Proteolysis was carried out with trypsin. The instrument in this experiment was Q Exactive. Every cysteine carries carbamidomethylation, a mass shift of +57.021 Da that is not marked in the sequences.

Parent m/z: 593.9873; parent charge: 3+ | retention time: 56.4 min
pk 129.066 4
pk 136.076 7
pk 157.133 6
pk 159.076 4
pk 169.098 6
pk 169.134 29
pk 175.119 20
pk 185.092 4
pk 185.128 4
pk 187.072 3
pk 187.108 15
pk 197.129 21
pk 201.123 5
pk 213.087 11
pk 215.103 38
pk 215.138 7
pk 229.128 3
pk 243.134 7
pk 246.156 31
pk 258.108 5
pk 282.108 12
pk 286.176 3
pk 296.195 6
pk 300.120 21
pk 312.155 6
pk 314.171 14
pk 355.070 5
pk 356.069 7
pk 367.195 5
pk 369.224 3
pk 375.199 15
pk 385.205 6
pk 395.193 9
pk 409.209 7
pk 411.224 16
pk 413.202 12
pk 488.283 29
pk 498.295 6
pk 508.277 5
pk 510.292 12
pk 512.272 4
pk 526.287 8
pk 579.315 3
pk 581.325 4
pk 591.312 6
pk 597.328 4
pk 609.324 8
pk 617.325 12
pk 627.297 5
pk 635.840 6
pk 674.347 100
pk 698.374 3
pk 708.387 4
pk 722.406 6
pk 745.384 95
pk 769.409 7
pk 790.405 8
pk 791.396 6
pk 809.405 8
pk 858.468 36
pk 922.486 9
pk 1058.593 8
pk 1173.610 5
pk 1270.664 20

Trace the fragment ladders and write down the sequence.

Given a precursor m/z of 593.9873 and a charge of 3+, the neutral mass equals 1778.940 Da.

Stepping through the y ions from the C-terminus, beginning from water plus a proton (19.018):
y1 175.119: +156.101 = R
y2 246.156: +71.037 = A
y3 375.199: +129.043 = E
y4 488.283: +113.084 = L/I
y5 617.325: +129.042 = E
y6 674.347: +57.022 = G
y7 745.384: +71.037 = A
y8 858.468: +113.084 = L/I
y10 1058.593: +200.125 = a mass that would fit L/I + S, or T + V
y11 1173.610: +115.017 = D
y12 1270.664: +97.054 = P
The gap from the last y ion to the whole peptide (MH+) is 509.28, which corresponds to an unread stretch

b ladder, starting at 1.007 for a proton, read from the N-terminus:
b2 215.103: +214.096 = a mass that would fit D + V
b3 314.171: +99.068 = V
b4 411.224: +97.053 = P
b5 510.292: +99.068 = V
b? 809.405: +299.113 = an unread stretch
b? 922.486: +113.081 = L/I

Joining the ladders at b 809.405 and y 1058.593: 87.04 = S

Result: [214.096]VPVPDSLLAGELEAR, incomplete where a mass is shown. Mass does not tell L from I, so L stands for either.

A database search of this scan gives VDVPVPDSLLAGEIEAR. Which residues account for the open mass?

214.096: VD, 214.095 by calculation
Peptide mass: 1778.941 Da (calculated).

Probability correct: 99%
Peak assignments: 175.119 y(1), 246.156 y(2), 375.199 y(3), 488.283 y(4), 617.325 y(5), 674.347 y(6), 745.384 y(7), 858.468 y(8), 1058.593 y(10), 1173.610 y(11), 1270.664 y(12), 635.840 y(12)++, 215.103 b(2), 314.171 b(3), 411.224 b(4), 510.292 b(5), 809.405 b(8), 922.486 b(9), 229.128 y(2)-NH3, 791.396 b(8)-H2O, 187.108 a(2), 286.176 a(3), 129.066 int. AG, 157.133 int. LA-CO, 159.076 int. GE-CO, 169.134 int. VP-CO, 185.092 int. PD-CO, 185.128 int. LA, 187.072 int. GE, 197.129 int. VP, 201.123 int. SL, 213.087 int. PD, 215.138 int. EI-CO, 243.134 int. EI, 258.108 int. AGE, 282.108 int. PDS-H2O, 296.195 int. VPV, 300.120 int. PDS, 312.155 int. DVP, 409.209 int. PVPD, 413.202 int. PDSL, 526.287 int. PDSLL, 597.328 int. PDSLLA, 609.324 int. PVPDSL